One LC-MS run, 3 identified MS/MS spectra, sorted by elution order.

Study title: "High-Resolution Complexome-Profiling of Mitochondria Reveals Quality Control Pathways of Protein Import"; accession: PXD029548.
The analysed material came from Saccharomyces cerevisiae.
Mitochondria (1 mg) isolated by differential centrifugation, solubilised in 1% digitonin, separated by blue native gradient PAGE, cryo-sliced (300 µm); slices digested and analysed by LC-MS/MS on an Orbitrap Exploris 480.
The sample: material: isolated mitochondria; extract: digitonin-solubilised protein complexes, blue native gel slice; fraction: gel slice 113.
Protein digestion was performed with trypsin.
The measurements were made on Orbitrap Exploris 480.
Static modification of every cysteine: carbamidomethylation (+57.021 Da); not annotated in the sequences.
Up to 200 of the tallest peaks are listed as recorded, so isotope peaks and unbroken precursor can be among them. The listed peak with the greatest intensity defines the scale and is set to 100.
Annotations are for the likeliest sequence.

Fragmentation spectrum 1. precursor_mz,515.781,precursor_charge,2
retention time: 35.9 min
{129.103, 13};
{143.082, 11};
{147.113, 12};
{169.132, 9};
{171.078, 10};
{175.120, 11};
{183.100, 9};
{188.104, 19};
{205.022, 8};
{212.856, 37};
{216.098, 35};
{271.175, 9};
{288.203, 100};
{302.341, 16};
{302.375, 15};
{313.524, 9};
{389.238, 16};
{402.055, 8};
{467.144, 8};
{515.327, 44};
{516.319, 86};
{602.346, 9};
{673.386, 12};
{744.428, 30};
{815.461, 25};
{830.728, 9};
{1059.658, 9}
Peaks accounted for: 129.103 y1-H2O+, 147.113 y1+, 188.104 a2+, 216.098 b2+, 389.238 y3+, 602.346 y5+, 673.386 y6+, 744.428 y7+, 815.461 y8+
Best candidate: NTAAANVIEK - 99%

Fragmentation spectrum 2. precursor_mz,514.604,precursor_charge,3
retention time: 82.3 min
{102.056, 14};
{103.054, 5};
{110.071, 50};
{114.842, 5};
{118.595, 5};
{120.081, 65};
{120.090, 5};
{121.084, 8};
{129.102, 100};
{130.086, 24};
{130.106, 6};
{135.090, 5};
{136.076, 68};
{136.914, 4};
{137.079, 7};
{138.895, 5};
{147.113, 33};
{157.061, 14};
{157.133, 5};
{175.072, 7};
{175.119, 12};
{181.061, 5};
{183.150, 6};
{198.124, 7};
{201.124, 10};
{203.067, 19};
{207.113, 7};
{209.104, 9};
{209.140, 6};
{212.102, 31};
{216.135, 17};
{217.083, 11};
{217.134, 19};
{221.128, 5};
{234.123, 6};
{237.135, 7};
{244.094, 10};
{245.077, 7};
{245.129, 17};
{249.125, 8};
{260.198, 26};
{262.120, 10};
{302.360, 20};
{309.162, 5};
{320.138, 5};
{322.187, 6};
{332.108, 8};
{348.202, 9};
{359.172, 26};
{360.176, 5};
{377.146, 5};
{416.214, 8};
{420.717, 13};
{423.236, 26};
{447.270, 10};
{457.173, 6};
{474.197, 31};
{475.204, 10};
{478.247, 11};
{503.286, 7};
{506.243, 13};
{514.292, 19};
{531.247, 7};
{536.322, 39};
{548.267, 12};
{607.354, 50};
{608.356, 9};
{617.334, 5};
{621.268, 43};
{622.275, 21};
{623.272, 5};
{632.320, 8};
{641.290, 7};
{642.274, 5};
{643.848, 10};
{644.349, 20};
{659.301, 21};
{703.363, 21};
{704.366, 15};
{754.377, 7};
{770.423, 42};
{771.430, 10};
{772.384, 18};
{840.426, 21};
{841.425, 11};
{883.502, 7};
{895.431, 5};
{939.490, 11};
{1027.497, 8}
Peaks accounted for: 102.056 imm E, 120.081 imm F, 121.084 imm F iso1, 136.076 imm Y, 137.079 imm Y iso1, 175.119 y1+, 198.124 b2-H2O+, 216.135 b2+, 322.187 y2+, 416.214 b4+, 423.236 y3+, 531.247 b5+, 536.322 y4+, 607.354 y5+, 608.356 y5+ iso1, 641.290 b6-H2O+, 642.274 b6-NH3+, 659.301 b6+, 754.377 b7-H2O+, 770.423 y6+, 771.430 y6+ iso1, 772.384 b7+, 883.502 y7+
Best candidate: KSAEDQLYAITFR - 99%

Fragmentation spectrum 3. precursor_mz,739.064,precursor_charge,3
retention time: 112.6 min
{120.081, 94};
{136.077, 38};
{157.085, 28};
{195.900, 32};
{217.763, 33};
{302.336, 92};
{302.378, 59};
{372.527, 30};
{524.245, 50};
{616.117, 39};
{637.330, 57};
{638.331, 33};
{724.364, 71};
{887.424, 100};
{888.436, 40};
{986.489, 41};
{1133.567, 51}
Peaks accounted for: 120.081 imm F, 136.077 imm Y, 524.245 y4+, 637.330 y5+, 638.331 y5+ iso1, 724.364 y6+, 887.424 y7+, 986.489 y8+, 1133.567 y9+
Best candidate: LASGGAAGALSLLFVYSLDYAR - 90%